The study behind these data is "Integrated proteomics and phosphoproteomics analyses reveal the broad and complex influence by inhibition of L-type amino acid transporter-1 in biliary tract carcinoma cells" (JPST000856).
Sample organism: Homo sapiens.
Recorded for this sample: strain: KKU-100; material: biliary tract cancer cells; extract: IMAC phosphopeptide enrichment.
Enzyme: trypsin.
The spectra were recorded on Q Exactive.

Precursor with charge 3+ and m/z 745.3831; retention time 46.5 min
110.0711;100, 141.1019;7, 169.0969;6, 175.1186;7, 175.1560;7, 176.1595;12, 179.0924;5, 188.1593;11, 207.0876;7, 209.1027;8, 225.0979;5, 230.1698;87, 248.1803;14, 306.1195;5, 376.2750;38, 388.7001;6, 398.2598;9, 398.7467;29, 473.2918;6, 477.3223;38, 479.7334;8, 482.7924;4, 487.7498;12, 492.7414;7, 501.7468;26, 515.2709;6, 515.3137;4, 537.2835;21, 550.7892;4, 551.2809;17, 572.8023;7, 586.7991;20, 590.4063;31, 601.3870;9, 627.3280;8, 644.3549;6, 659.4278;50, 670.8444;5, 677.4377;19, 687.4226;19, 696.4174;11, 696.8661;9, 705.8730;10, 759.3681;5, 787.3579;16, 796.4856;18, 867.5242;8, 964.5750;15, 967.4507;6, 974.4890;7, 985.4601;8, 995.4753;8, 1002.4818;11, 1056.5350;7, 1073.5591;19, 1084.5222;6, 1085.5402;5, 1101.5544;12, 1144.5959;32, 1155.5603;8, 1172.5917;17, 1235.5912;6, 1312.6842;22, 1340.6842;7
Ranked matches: {"[TMT6plex]-EREC[Carbamidomethyl]PTVAPAHS[Phospho]LTK[TMT6plex]": "high, 99%"}
Modifications: a TMT 6/10/11-plex tag on the N-terminus, carbamidomethylation on C4, phosphorylation on S12 and a TMT 6/10/11-plex tag on K15
Formula: C87[13C]8H159N24[15N]2O31PS
Monoisotopic mass: 2233.1332 Da
Error: -2.6 ppm
Cleavages seen: 9 of 14
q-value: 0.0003
Protein's organism: Homo sapiens
Observed mass: 2233.127 Da
Marked peaks:
110.0711;100 (imm(H)), 141.1019;7 (int AP-CO), 169.0969;6 (int AP), 175.1186;7 (unassigned), 175.1560;7 (unassigned), 176.1595;12 (unassigned), 179.0924;5 (unassigned), 188.1593;11 (unassigned), 207.0876;7 (unassigned), 209.1027;8 (int AH), 225.0979;5 (unassigned), 230.1698;87 (whole tag), 248.1803;14 (unassigned), 306.1195;5 (unassigned), 376.2750;38 (y1), 388.7001;6 (unassigned), 398.2598;9 (unassigned), 398.7467;29 (y5-H3PO4 2+), 473.2918;6 (unassigned), 477.3223;38 (y2), 479.7334;8 (unassigned), 482.7924;4 (y7-H3PO4 2+), 487.7498;12 (unassigned), 492.7414;7 (b6-H2O 2+), 501.7468;26 (b6 2+), 515.2709;6 (unassigned), 515.3137;4 (b2), 537.2835;21 (unassigned), 550.7892;4 (unassigned), 551.2809;17 (b7 2+), 572.8023;7 (unassigned), 586.7991;20 (b8 2+), 590.4063;31 (y3), 601.3870;9 (unassigned), 627.3280;8 (b3-NH3), 644.3549;6 (b3), 659.4278;50 (y4-H3PO4), 670.8444;5 (b10 2+), 677.4377;19 (unassigned), 687.4226;19 (unassigned), 696.4174;11 (unassigned), 696.8661;9 (unassigned), 705.8730;10 (unassigned), 759.3681;5 (unassigned), 787.3579;16 (b4-NH3), 796.4856;18 (y5-H3PO4), 867.5242;8 (y6-H3PO4), 964.5750;15 (y7-H3PO4), 967.4507;6 (unassigned), 974.4890;7 (a6), 985.4601;8 (b6-NH3), 995.4753;8 (unassigned), 1002.4818;11 (b6), 1056.5350;7 (unassigned), 1073.5591;19 (a7), 1084.5222;6 (b7-NH3), 1085.5402;5 (unassigned), 1101.5544;12 (b7), 1144.5959;32 (a8), 1155.5603;8 (b8-NH3), 1172.5917;17 (b8), 1235.5912;6 (unassigned), 1312.6842;22 (a10), 1340.6842;7 (b10)